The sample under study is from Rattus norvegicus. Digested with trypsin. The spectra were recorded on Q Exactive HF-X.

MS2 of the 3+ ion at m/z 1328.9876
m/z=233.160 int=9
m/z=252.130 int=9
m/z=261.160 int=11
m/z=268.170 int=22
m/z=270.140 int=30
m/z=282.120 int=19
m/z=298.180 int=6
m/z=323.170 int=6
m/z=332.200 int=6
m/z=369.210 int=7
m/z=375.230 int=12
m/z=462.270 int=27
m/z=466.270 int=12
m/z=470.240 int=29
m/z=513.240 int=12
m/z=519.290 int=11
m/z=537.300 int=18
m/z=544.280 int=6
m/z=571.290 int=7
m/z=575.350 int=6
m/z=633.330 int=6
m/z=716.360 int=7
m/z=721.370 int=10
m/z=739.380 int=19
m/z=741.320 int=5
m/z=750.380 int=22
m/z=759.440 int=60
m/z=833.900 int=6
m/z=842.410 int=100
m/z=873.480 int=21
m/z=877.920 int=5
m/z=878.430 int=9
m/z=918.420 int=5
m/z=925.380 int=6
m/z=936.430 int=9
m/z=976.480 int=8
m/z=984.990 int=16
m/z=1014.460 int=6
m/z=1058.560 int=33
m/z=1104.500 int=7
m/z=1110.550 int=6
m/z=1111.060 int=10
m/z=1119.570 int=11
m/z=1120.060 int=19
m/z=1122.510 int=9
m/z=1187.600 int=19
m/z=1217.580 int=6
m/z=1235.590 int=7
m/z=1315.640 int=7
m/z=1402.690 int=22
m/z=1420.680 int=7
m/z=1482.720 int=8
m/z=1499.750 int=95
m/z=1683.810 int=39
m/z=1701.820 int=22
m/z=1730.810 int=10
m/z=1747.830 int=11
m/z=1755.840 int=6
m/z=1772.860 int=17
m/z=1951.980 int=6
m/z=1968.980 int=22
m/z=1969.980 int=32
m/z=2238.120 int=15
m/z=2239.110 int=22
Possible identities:
1. LFATEATSDWLNANNVPATPVAW(ox)PSQEGQNPSLSSIR	90%
Molecular formula: C175H266N48O59 | Matched intensity: 80% | Bonds covered: 21 of 36 | Protein match: Carbamoyl-phosphate synthase [ammonia], mitochondrial (Cps1, P07756) | Neutral mass: 3983.941 Da | Order not shown by the fragments: L1-F2, T4-A6, T7-D9, N12-A13, N14-V16, P17-T19, P20-V21, G28-Q29, P31-S32, S35-R37
Assigned peaks:
b2	261.16
b3	332.20
y3	375.23
y4	462.27
int(PATPV)	466.27
int(PVAW(ox))	470.24
int(PATPVA)	537.30
b5-H2O	544.28
y5	575.35
b6	633.33
b7-H2O	716.36
y14^2	750.38
y7	759.44
y15-H2O^2	842.41
y8	873.48
y16-H2O^2	877.92
y16-NH3^2	878.43
b9-H2O	918.42
b9	936.43
y18-NH3^2	976.48
y18^2	984.99
y10	1058.56
b10-H2O	1104.50
y21-H2O^2	1110.55
y21-NH3^2	1111.06
y21^2	1119.57
b10	1122.51
y11	1187.60
b11-H2O	1217.58
b11	1235.59
y12	1315.64
y13	1402.69
b13	1420.68
y14-NH3	1482.72
y14	1499.75
y15-H2O	1683.81
y15	1701.82
b16-NH3	1730.81
b16	1747.83
y16-NH3	1755.84
y16	1772.86
y18-NH3	1951.98
y18	1968.98
y18 13C	1969.98
y21	2238.12
y21 13C	2239.11